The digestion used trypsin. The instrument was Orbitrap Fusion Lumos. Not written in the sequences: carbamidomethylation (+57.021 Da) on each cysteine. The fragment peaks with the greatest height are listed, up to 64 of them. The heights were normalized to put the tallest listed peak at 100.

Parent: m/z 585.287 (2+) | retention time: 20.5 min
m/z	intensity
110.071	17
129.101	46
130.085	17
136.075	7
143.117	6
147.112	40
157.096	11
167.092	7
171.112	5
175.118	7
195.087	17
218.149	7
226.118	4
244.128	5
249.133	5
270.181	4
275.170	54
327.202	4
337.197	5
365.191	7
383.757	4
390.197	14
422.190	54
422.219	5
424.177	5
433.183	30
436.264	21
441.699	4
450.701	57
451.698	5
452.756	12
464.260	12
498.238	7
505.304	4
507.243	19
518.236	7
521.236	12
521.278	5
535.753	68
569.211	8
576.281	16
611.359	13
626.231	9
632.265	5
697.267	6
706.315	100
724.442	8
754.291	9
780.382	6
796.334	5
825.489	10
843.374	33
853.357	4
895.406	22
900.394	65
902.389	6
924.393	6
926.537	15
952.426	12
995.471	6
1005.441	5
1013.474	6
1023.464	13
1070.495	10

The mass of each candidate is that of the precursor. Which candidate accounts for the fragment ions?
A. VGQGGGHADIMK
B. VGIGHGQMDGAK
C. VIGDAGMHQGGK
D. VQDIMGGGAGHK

Answer B: VGIGHGQMDGAK.

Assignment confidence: 99%
What each peak is:
* 147.11 = y1
* 218.15 = y2
* 275.17 = y3
* 390.20 = y4
* 521.24 = y5
* 706.32 = y7
* 843.37 = y8
* 422.19 = y8^2
* 900.39 = y9
* 450.70 = y9^2
* 1013.47 = y10
* 507.24 = y10^2
* 1070.50 = y11
* 535.75 = y11^2
* 157.10 = b2
* 270.18 = b3
* 327.20 = b4
* 464.26 = b5
* 521.28 = b6
* 780.38 = b8
* 895.41 = b9
* 952.43 = b10
* 1023.46 = b11
* 130.09 = y1-NH3
* 632.27 = y6-NH3
* 441.70 = y9-H2O^2
* 995.47 = y10-H2O
* 498.24 = y10-H2O^2
* 129.10 = a2
* 436.26 = a5
* 576.28 = prec-H2O^2
* 143.12 = internal-GI-CO
* 167.09 = internal-GH-CO
* 171.11 = internal-GI
* 195.09 = internal-GH
* 365.19 = internal-GIGH
* 110.07 = Imm-H
Probably mixed in: DKTTIIVSHR [z=2] - y1 175.12, b2 244.13, y5 611.36, y6 724.44, y7 825.49, y8 926.54